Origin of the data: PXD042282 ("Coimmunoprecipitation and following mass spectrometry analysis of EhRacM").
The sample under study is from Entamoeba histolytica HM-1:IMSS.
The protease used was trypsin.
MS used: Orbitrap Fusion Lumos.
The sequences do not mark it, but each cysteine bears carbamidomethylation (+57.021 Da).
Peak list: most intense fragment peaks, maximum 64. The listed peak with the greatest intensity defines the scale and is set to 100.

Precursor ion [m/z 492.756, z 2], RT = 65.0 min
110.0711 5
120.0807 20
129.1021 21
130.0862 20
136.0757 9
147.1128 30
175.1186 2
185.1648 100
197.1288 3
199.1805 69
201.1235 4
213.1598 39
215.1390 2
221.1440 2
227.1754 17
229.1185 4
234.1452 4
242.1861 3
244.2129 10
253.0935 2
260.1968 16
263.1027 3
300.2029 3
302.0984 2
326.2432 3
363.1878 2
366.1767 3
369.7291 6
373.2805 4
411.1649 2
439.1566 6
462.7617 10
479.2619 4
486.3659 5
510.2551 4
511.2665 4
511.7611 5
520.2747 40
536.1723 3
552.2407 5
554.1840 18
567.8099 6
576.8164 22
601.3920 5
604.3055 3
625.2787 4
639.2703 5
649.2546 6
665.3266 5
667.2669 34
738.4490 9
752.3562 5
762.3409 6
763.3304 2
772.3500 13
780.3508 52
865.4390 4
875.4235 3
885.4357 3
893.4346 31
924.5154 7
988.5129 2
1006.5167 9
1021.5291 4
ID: VLFDFESK - very strong, 99%
Modifications: none | Cleavages seen: 7 of 7 | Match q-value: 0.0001
Marked peaks:
185.1648 a2
213.1598 b2
147.1128 y1
129.1021 y1-H2O
120.0807 immonium F
130.0862 y1-NH3
772.3500 y6
234.1452 y2
510.2551 y4
625.2787 y5
885.4357 y7
363.1878 y3